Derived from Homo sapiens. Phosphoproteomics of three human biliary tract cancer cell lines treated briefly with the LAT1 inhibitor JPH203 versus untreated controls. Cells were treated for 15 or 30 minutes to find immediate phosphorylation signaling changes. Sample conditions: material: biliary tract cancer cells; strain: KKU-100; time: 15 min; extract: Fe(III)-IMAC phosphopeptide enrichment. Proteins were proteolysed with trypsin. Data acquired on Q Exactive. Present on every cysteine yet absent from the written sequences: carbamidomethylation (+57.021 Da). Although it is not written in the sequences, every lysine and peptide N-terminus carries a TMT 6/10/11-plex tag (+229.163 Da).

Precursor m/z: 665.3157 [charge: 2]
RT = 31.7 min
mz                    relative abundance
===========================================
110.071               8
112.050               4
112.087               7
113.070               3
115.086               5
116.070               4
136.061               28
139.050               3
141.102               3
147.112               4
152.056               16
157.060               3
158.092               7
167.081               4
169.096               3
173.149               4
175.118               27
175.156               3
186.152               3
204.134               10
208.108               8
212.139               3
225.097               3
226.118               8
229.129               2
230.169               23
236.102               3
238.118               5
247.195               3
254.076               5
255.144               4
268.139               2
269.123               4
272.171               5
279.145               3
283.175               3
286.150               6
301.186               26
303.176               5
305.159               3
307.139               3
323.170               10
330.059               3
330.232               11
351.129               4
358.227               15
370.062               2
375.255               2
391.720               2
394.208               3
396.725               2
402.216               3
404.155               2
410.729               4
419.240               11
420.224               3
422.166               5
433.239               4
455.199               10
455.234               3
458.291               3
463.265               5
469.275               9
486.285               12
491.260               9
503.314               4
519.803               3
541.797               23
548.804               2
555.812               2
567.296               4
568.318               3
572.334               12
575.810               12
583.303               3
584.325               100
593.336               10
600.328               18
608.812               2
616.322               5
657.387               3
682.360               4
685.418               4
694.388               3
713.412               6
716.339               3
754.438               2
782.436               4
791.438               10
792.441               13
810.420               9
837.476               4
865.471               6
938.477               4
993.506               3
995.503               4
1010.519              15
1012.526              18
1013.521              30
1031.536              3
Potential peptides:
1) QQNIS[+79.9663]M[+15.9949]QR - 0.99
Modified residues: phosphorylation on S5 and oxidation on M6
Calculated mass: 1328.6111 Da
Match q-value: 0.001
From protein: Pericentriolar material 1 protein (PCM1, Q15154)
Protein's organism: Homo sapiens
Neutral mass: 1328.617 Da
Order not shown by the fragments: S5-M6
Marked peaks: 175.118 (y1), 303.176 (y2), 358.227 (b1), 486.285 (b2), 600.328 (b3), 713.412 (b4), 158.092 (y1-NH3), 286.150 (y2-NH3), 583.303 (b3-NH3), 782.436 (b5-H3PO4), 330.232 (a1), 458.291 (a2), 572.334 (a3), 685.418 (a4), 616.322 (precursor-H3PO4++), 112.087 (immonium R-NH3), 230.169 (tag ion)